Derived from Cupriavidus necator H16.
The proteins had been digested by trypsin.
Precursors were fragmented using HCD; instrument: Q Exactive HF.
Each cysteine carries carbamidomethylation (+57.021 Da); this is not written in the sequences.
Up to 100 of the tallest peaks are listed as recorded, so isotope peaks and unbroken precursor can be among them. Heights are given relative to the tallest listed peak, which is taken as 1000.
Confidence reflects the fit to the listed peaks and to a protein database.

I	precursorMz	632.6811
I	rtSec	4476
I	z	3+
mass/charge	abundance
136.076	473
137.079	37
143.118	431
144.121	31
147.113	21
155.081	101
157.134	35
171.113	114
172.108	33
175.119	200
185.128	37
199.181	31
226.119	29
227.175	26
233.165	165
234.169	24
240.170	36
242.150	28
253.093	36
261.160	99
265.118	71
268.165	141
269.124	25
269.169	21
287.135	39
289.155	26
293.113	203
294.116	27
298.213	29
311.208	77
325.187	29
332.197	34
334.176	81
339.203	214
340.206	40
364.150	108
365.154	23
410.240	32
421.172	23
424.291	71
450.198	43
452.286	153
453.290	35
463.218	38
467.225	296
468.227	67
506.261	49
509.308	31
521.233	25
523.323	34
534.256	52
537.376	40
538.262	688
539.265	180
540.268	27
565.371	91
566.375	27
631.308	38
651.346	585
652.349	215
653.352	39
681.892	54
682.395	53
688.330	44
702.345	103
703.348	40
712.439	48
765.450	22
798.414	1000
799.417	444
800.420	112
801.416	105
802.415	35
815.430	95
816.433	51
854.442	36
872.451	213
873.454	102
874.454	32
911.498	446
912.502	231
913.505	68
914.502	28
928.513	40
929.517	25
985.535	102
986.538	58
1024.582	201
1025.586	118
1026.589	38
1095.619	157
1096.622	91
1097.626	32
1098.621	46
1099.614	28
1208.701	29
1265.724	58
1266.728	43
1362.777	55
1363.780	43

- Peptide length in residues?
  Length: 17 residues.

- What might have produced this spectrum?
  - GIYEAPGLALLFIAYER | 0.99

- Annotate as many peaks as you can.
  136.076: immonium Y; 137.079: immonium Y isotope; 143.118: a2; 144.121: a2 isotope; 155.081: internal PG; 157.134: internal LA-CO; 171.113: b2; 175.119: y1; 185.128: internal LA; 199.181: internal LL-CO; 226.119: internal APG; 227.175: internal LL; 233.165: internal LF-CO; 234.169: internal LF-CO isotope; 242.150: internal GLA; 261.160: internal LF; 265.118: internal YE-CO; 268.165: internal PGL; 269.169: internal PGL isotope; 287.135: y2-NH3; 293.113: internal YE; 294.116: internal YE isotope; 298.213: internal LAL; 332.197: internal FIA; 334.176: b3; 339.203: internal APGL; 340.206: internal APGL isotope; 364.150: internal YEA; 365.154: internal YEA isotope; 450.198: y3-NH3; 452.286: internal PGLAL; 453.290: internal PGLAL isotope; 463.218: b4; 467.225: y3; 468.227: y3 isotope; 506.261: a5; 521.233: y4-NH3; 534.256: b5; 538.262: y4; 539.265: y4 isotope; 540.268: y4 2nd isotope; 565.371: internal PGLALL; 566.375: internal PGLALL isotope; 651.346: y5; 652.349: y5 isotope; 653.352: y5 2nd isotope; 681.892: y12 2+; 682.395: y12 2+ isotope; 688.330: b7; 798.414: y6; 799.417: y6 isotope; 800.420: y6 2nd isotope; 854.442: b9-H2O; 872.451: b9; 873.454: b9 isotope; 874.454: b9 2nd isotope; 911.498: y7; 912.502: y7 isotope; 913.505: y7 2nd isotope; 914.502: y7 3rd isotope; 985.535: b10; 986.538: b10 isotope; 1024.582: y8; 1025.586: y8 isotope; 1026.589: y8 2nd isotope; 1095.619: y9; 1096.622: y9 isotope; 1097.626: y9 2nd isotope; 1098.621: b11; 1208.701: y10; 1265.724: y11; 1266.728: y11 isotope; 1362.777: y12; 1363.780: y12 isotope

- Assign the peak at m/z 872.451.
  The signal at m/z 872.451 is annotated b9: the first 9 residues (GIYEAPGLA), charge 1+.